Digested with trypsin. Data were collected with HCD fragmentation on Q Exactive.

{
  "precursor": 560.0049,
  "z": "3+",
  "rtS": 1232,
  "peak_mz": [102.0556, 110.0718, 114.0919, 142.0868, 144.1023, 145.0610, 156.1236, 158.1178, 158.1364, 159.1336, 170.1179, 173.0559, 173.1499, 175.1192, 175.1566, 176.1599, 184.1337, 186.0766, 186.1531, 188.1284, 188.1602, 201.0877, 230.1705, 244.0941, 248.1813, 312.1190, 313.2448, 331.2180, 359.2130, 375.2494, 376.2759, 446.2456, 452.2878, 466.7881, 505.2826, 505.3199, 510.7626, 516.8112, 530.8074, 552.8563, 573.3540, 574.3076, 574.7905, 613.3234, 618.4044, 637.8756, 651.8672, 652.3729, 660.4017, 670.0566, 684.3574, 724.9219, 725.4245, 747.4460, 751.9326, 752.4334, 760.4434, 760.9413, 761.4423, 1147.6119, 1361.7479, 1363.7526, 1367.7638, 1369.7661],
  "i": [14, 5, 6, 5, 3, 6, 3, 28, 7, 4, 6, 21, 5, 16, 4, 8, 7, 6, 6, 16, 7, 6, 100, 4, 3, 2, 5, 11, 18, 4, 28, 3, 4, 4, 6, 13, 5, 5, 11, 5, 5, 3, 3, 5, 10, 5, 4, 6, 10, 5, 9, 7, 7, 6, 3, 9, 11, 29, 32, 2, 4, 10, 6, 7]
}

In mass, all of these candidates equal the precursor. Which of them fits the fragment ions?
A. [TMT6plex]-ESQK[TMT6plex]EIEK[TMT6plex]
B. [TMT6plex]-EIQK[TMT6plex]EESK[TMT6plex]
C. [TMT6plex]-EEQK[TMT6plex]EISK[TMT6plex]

Best fit: A

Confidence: 0.99
Annotated peaks: 102.0556 -> imm. E; 230.1705 -> whole tag; 331.2180 -> a1; 359.2130 -> b1; 376.2759 -> y1; 446.2456 -> b2; 505.3199 -> y2; 530.8074 -> b5 2+; 552.8563 -> y5 2+; 574.3076 -> b3; 618.4044 -> y3; 651.8672 -> b7 2+; 660.4017 -> y7 2+; 747.4460 -> y4